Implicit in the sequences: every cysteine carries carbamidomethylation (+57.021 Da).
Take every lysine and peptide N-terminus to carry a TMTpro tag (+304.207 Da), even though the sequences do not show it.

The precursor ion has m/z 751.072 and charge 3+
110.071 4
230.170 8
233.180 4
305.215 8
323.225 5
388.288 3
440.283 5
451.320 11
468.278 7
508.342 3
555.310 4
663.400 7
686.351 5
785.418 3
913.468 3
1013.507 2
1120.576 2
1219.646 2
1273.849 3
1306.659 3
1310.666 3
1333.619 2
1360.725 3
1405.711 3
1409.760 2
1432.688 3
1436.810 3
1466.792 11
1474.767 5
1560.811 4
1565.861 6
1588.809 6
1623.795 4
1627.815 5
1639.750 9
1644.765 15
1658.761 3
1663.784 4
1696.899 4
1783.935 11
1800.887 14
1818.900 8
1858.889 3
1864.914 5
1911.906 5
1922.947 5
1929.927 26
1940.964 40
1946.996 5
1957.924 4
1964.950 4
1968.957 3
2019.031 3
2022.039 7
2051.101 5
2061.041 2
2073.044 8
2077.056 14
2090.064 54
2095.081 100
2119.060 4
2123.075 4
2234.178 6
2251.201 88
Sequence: not identified

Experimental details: Species sampled: Rattus norvegicus. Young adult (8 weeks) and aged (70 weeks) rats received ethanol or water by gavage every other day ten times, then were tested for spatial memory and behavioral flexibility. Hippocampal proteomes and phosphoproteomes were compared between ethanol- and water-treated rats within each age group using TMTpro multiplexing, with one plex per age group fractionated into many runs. The sample: material: hippocampus; time: young adult (8 weeks old at start); tmt mix: ethanol gavage and water gavage rats; fraction: 10. Enzyme used for proteolysis: trypsin. Acquired on Q Exactive HF.